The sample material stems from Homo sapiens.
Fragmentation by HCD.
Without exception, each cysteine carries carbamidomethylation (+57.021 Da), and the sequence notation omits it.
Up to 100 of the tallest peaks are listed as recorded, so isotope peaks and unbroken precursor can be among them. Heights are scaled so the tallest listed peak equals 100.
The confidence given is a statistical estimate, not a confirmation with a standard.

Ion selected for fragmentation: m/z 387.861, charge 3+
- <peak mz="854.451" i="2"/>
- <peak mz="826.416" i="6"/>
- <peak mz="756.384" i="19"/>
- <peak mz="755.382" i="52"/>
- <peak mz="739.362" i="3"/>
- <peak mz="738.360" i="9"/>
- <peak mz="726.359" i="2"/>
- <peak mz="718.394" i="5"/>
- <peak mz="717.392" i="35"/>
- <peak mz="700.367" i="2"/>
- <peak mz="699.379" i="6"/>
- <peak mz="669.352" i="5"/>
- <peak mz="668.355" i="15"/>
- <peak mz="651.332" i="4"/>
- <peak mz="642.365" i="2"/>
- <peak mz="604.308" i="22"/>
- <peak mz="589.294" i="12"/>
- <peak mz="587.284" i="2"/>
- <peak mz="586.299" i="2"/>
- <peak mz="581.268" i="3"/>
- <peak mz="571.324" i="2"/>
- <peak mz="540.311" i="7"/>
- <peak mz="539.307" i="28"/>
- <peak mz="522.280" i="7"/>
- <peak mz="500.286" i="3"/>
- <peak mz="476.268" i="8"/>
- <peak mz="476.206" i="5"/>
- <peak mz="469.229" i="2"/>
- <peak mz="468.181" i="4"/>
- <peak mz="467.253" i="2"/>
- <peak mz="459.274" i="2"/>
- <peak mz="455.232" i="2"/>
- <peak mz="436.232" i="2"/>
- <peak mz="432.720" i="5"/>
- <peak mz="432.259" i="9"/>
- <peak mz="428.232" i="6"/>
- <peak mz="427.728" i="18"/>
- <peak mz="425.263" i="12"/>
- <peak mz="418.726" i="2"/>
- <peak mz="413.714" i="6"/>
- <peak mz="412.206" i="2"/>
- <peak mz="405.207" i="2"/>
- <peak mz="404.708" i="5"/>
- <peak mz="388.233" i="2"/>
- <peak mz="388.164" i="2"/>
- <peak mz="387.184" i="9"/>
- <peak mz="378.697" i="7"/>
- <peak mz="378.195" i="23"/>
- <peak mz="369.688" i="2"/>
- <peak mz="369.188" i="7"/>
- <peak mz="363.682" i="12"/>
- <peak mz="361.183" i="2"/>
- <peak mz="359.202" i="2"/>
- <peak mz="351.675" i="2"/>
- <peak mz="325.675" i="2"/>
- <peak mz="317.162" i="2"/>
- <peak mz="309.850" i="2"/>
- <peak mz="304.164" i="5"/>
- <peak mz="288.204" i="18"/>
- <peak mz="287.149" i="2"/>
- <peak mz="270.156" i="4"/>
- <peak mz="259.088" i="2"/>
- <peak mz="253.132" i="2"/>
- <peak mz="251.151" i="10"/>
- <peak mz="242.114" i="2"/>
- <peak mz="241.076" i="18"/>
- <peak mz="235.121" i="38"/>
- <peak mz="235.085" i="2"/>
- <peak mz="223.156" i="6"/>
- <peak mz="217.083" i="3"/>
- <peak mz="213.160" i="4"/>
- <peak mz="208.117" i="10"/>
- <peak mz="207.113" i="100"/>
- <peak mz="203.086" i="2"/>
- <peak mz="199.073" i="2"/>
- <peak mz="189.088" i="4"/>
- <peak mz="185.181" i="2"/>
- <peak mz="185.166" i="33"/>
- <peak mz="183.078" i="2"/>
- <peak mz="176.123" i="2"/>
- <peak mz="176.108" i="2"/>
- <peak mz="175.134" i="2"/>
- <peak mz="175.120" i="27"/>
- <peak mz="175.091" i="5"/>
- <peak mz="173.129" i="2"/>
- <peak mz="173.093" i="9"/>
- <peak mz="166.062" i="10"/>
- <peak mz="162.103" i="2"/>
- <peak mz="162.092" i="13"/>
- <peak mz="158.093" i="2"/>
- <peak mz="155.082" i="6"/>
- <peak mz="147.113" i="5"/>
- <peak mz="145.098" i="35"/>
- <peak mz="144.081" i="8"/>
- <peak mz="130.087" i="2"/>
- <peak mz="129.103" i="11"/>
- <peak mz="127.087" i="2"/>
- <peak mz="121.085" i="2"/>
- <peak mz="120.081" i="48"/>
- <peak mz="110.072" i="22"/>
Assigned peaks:
| m/z | ion |
|---|---|
| 207.113 | a2 |
| 755.382 | y6 |
| 120.081 | F immonium |
| 145.098 | int. TA-CO |
| 539.307 | y4 |
| 175.120 | y1 |
| 378.195 | y6²⁺ |
| 110.072 | H immonium |
| 756.384 | y6+i |
| 288.204 | y2 |
| 668.355 | y5 |
| 425.263 | y3 |
| 251.151 | int. HL |
| 208.117 | a2+i |
| 738.360 | y6-NH3 |
| 173.093 | int. TA |
| 369.188 | y6-H2O²⁺ |
| 540.311 | y4+i |
| 378.697 | y6²⁺+i |
| 522.280 | y4-NH3 |
| 826.416 | y7 |
| 223.156 | int. HL-CO |
| 155.082 | int. TA-H2O |
| 413.714 | y7²⁺ |
| 404.708 | y7-H2O²⁺ |
| 270.156 | y4²⁺ |
| 189.088 | int. SE-CO |
| 217.083 | int. SE |
| 739.362 | y6-NH3+i |
| 121.085 | F immonium+i |
| 405.207 | y7-H2O²⁺+i |
| 325.675 | y5-H2O²⁺ |
| 369.688 | y6-H2O²⁺+i |
| 158.093 | y1-NH3 |
| 199.073 | int. SE-H2O |
| 176.123 | y1+i |
| 455.232 | y8-H2O²⁺ |
Best candidate: SFTASENHLR
How sure: 99%
Formula: C49H76N16O17
Monoisotopic mass: 1160.5574 Da
Share of listed intensity explained: 58%
Bonds covered: 7 of 9
Organism: Homo sapiens